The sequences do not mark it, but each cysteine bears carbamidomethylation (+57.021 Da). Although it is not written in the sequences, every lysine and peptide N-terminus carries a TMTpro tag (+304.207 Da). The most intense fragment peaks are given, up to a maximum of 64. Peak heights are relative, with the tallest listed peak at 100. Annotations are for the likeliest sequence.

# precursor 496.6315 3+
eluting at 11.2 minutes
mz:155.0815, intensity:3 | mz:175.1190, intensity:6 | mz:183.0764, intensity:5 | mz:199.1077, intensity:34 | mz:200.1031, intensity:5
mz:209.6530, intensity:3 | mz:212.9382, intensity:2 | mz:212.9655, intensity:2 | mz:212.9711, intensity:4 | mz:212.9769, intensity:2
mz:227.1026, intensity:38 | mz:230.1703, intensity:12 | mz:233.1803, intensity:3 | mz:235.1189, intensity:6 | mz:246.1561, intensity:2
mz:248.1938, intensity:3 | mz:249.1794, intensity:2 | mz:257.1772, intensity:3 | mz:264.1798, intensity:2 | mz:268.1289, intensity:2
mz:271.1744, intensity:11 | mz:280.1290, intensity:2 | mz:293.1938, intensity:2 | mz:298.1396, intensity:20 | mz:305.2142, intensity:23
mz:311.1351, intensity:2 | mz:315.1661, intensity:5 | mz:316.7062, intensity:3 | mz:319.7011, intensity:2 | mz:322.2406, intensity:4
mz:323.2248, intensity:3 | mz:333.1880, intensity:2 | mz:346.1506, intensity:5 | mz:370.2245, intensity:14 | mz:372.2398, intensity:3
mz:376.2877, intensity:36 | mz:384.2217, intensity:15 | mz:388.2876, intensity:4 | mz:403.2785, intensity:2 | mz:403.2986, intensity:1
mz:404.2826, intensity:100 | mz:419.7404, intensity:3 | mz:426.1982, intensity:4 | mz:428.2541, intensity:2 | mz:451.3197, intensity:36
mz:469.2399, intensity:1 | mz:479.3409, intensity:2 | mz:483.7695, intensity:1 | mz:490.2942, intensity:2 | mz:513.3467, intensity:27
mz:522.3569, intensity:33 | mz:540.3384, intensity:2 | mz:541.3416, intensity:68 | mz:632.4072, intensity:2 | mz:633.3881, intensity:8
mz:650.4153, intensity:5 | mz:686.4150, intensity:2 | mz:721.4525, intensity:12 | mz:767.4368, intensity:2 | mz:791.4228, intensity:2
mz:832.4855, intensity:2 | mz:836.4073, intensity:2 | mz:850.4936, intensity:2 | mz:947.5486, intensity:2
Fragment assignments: PE-CO internal at 199.1077, AQ internal at 200.1031, PE internal at 227.1026, HP internal at 235.1189, b2^2 at 271.1744, PEA-H2O internal at 280.1290, PEA internal at 298.1396, intact tag at 305.2142, b3^2 at 319.7011, a1 at 376.2877, b4^2 at 384.2217, b1 at 404.2826, b5^2 at 419.7404, PEAQ internal at 426.1982, y1 at 451.3197, b6^2 at 483.7695, a2 at 513.3467, y2 at 522.3569, b2 at 541.3416, y3-H2O at 632.4072, y3-NH3 at 633.3881, y3 at 650.4153, y4 at 721.4525, b4 at 767.4368, y5-H2O at 832.4855, y5 at 850.4936, y6 at 947.5486
Best candidate: VHPEAQAK
P(correct): 0.99
Not ruled out: none
PTMs: only the fixed ones
Chemical formula: C54[13C]14H112N14[15N]4O18
Monoisotopic mass: 1486.8753 Da
Precursor error: -1.8 ppm
Explained intensity: 81%
Bonds covered: 7 of 7
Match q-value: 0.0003

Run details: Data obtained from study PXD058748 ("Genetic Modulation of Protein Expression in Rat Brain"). Taxon: Rattus norvegicus. Sample conditions: material: whole brain. Digestion protease: trypsin. Spectra from Orbitrap Fusion, fragmentation method HCD.